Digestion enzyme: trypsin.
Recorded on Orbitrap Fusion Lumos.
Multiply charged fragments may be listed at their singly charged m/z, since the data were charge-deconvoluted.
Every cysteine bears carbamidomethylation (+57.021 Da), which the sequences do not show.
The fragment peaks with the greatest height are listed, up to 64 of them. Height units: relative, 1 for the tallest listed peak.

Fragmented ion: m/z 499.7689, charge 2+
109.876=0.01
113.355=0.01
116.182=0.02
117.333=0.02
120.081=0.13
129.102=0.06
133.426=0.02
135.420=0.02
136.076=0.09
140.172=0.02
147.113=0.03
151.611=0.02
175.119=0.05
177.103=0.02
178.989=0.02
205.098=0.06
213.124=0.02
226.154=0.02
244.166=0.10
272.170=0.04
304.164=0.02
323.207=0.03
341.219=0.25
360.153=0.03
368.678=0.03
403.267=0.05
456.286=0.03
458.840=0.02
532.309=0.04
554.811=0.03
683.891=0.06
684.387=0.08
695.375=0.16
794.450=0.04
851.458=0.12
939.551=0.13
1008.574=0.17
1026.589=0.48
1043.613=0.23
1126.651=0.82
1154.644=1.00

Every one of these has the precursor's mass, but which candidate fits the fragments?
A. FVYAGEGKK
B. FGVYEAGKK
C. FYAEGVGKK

B

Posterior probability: 0.99
Peak assignments: imm. F = 120.08 | y1-H2O = 129.10 | imm. Y = 136.08 | y1 = 147.11 | a2 = 177.10 | b2 = 205.10 | b3 = 304.16 | y4 = 403.27 | y5 = 532.31 | y6 = 695.38 | y7 = 794.45 | y8 = 851.46